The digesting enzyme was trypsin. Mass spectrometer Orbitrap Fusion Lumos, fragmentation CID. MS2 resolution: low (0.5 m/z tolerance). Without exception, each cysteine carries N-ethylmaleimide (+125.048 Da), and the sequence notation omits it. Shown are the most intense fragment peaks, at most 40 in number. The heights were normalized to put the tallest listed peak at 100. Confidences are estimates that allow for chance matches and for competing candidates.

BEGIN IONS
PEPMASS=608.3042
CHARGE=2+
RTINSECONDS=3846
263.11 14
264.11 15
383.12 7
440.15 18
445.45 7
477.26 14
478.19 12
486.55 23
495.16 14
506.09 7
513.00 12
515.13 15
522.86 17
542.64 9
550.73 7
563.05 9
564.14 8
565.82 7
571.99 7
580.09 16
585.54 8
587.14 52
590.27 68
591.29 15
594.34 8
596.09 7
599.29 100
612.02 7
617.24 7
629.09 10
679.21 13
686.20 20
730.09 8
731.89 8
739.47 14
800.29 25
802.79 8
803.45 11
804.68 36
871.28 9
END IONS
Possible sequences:
  WGTANVFGHAR | 0.99
Elemental formula: C55H78N18O14
Monoisotopic mass: 1214.5945 Da
Precursor error: -0.5 ppm
What each peak is: 383.12 y3, 440.15 y4, 486.55 y9²⁺, 506.09 y10-H2O²⁺, 513.00 b5-NH3, 515.13 y10²⁺, 587.14 y5, 599.29 parent-H2O²⁺, 612.02 b6-NH3, 629.09 b6, 686.20 y6, 800.29 y7, 871.28 y8